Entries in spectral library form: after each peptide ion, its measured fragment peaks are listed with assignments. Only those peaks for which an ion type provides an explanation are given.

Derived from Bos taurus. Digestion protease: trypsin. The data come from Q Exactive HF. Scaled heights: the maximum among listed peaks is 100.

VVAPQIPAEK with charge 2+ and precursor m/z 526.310
m/z 84.081 intensiteit 10 Imm-K-NH3
m/z 86.097 intensiteit 100 Imm-L/I
m/z 101.071 intensiteit 14 Imm-Q
m/z 129.102 intensiteit 22 y1-H2O
m/z 143.117 intensiteit 14 int(VA-CO)
m/z 147.113 intensiteit 12 y1
m/z 171.113 intensiteit 13 int(VA)
m/z 171.149 intensiteit 53 a2
m/z 199.144 intensiteit 54 b2
m/z 270.179 intensiteit 11 b3
m/z 339.200 intensiteit 9 int(PQI)
m/z 391.724 intensiteit 59 y7^2
m/z 427.243 intensiteit 9 y8^2
m/z 444.247 intensiteit 35 y4
m/z 557.330 intensiteit 11 y5
m/z 685.377 intensiteit 10 y6
m/z 782.436 intensiteit 22 y7
m/z 853.473 intensiteit 14 y8
P(correct): 0.99

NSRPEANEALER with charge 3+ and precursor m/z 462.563
m/z 102.055 intensiteit 50 Imm-E
m/z 112.087 intensiteit 5 Imm-R-NH3
m/z 174.087 intensiteit 9 a2
m/z 175.119 intensiteit 52 y1
m/z 186.088 intensiteit 6 int(AN)
m/z 202.082 intensiteit 7 b2
m/z 209.126 intensiteit 9 y3^2
m/z 244.094 intensiteit 7 int(NE)
m/z 287.135 intensiteit 5 y2-NH3
m/z 304.161 intensiteit 41 y2
m/z 358.184 intensiteit 10 b3
m/z 417.245 intensiteit 100 y3
m/z 441.188 intensiteit 6 b8-NH3^2
m/z 449.705 intensiteit 6 b8^2
m/z 488.282 intensiteit 68 y4
m/z 567.252 intensiteit 12 b5-NH3
m/z 584.280 intensiteit 30 b5
m/z 592.803 intensiteit 10 y10^2
m/z 599.313 intensiteit 7 y5-H2O
m/z 617.324 intensiteit 32 y5
m/z 627.318 intensiteit 5 y11-H2O^2
m/z 627.808 intensiteit 16 y11-NH3^2
m/z 636.320 intensiteit 24 y11^2
m/z 638.294 intensiteit 10 b6-NH3
m/z 655.316 intensiteit 31 b6
m/z 731.363 intensiteit 12 y6
m/z 752.338 intensiteit 11 b7-NH3
m/z 769.356 intensiteit 33 b7
m/z 802.401 intensiteit 6 y7
m/z 898.400 intensiteit 6 b8
P(correct): 0.99

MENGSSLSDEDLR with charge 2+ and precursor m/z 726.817
m/z 104.053 intensiteit 65 Imm-M
m/z 112.086 intensiteit 22 Imm-R-NH3
m/z 172.071 intensiteit 20 int(NG)
m/z 175.118 intensiteit 31 y1
m/z 233.095 intensiteit 68 a2
m/z 245.076 intensiteit 70 int(DE)
m/z 261.090 intensiteit 60 b2
m/z 288.203 intensiteit 100 y2
m/z 358.162 intensiteit 34 int(EDL)
m/z 734.328 intensiteit 84 y6
m/z 847.414 intensiteit 46 y7
m/z 934.443 intensiteit 97 y8
m/z 1021.468 intensiteit 30 y9
m/z 1078.500 intensiteit 37 y10
m/z 1192.537 intensiteit 60 y11
P(correct): 0.99

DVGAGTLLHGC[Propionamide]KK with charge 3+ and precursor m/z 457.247
m/z 110.071 intensiteit 6 Imm-H
m/z 129.102 intensiteit 23 y1-H2O
m/z 130.087 intensiteit 7 y1-NH3
m/z 147.113 intensiteit 14 y1
m/z 187.108 intensiteit 100 a2
m/z 197.092 intensiteit 7 b2-H2O
m/z 215.102 intensiteit 13 b2
m/z 272.124 intensiteit 4 b3
m/z 287.134 intensiteit 4 int(GAGT)
m/z 435.257 intensiteit 3 y7^2
m/z 497.230 intensiteit 3 int(HGC[Propionamide]K)
m/z 505.280 intensiteit 4 y9-H2O^2
m/z 506.275 intensiteit 11 y4
m/z 514.290 intensiteit 12 y9^2
m/z 578.318 intensiteit 44 y11^2
m/z 643.334 intensiteit 16 y5
m/z 756.420 intensiteit 10 y6
m/z 869.509 intensiteit 4 y7
P(correct): 0.99